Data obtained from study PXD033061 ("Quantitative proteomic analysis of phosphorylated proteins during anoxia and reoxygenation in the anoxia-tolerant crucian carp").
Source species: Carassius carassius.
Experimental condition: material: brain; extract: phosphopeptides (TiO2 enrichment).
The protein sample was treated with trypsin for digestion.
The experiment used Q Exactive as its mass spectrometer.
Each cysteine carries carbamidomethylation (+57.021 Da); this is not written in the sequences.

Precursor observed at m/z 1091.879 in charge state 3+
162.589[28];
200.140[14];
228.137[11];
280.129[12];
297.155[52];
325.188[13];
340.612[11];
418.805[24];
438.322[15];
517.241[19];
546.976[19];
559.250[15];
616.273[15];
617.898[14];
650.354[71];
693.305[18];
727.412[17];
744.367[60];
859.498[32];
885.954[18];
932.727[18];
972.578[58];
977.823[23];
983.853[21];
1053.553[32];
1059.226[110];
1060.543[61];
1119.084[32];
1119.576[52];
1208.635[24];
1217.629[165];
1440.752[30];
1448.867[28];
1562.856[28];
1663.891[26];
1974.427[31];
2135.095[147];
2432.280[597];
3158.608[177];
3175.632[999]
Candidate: NIS(ph)FDGKPVTPTSWTGGFSEILSLRDQLK
P(correct): 90%
Calculated mass: 3272.6119 Da
Order not fixed by the main ion series: N1-I2, S3-K7, P8-T10, P11-W14, G16-I21, S23-K29
Peaks accounted for:
- a2, 200.140
- b2, 228.137
- b3-H3PO4, 297.155
- b5-H3PO4, 559.250
- b6-H3PO4, 616.273
- b7-H3PO4, 744.367
- y7, 859.498
- y8, 972.578
- p-H3PO4+++, 1059.226
- y14, 1562.856
- y15, 1663.891
- y19, 2135.095
- y22, 2432.280